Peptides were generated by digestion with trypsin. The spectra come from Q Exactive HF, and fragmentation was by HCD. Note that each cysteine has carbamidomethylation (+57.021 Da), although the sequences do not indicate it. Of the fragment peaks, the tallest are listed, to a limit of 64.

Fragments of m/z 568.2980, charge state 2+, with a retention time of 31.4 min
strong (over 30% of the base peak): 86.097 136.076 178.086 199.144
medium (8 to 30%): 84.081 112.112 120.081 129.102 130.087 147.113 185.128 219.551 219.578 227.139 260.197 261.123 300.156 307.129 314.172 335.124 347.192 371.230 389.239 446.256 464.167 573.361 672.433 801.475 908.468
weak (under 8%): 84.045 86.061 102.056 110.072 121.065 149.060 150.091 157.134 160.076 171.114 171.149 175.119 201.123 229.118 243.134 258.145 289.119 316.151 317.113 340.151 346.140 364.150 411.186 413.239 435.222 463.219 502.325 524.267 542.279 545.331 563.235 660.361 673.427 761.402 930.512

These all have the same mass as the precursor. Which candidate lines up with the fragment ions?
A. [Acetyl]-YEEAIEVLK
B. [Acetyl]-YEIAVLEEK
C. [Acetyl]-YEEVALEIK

Answer: C

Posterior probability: 90%
Peak labels: y1 at 147.113; y2 at 260.197; y3 at 389.239; y4 at 502.325; y5 at 573.361; y6 at 672.433; y7 at 801.475; y8 at 930.512; b2 at 335.124; b3 at 464.167; b4 at 563.235; y1-H2O at 129.102; y1-NH3 at 130.087; y3-H2O at 371.230; b2-H2O at 317.113; a1 at 178.086; a2 at 307.129; int(AL-CO) at 157.134; int(VA) at 171.114; int(AL) at 185.128; int(EV-CO) at 201.123; int(EV) at 229.118; int(LE) at 243.134; int(EVA) at 300.156; int(ALE) at 314.172; int(EVAL) at 413.239; imm E-H2O at 84.045; imm K-NH3 at 84.081; imm L/I at 86.097; imm E at 102.056; imm Y at 136.076